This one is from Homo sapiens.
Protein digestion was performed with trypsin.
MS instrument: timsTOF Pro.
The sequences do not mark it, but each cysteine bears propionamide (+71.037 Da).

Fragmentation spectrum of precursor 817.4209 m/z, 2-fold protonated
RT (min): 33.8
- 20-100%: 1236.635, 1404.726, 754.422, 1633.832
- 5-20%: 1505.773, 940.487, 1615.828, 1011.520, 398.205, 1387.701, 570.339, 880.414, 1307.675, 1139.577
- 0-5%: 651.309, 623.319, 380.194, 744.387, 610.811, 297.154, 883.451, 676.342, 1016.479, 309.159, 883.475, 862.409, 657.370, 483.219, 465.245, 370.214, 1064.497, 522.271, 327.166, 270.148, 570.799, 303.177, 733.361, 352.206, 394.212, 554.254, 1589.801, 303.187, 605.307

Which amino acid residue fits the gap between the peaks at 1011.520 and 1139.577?
Gap: 128.057 | Match: glutamine (Q) | Residue mass: 128.059

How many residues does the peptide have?
Length: 18 residues.

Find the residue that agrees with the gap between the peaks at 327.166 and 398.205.
It works out to 71.039, which fits alanine (A) (residue mass 71.037).

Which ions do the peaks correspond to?
303.177 y(3), 570.339 y(6), 657.370 y(7), 754.422 y(8), 883.475 y(9), 940.487 y(10), 1011.520 y(11), 1139.577 y(12), 1236.635 y(13), 1307.675 y(14), 1404.726 y(15), 1505.773 y(16), 327.166 b(4), 398.205 b(5), 623.319 b(7), 880.414 b(10), 1064.497 b(12), 1387.701 y(15)-NH3, 744.387 y(16)-H2O^2+, 309.159 b(4)-H2O, 380.194 b(5)-H2O, 605.307 b(7)-H2O, 676.342 b(8)-H2O, 733.361 b(9)-H2O, 862.409 b(10)-H2O, 1633.832 precursor, 297.154 internal APQ, 394.212 internal PAPQ, 465.245 internal PAPQA, 483.219 internal PQAGE, 522.271 internal PAPQAG

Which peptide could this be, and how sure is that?
GATPAPQAGEPSPGLGAR (confident)

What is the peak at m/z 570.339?
At m/z 570.339 the ion is y(6), which denotes the last 6 residues (PGLGAR), charge 1+.

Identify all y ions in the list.
y3, y6, y7, y8, y9, y10, y11, y12, y13, y14, y15 and y16.

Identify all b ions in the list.
b4, b5, b7, b10 and b12.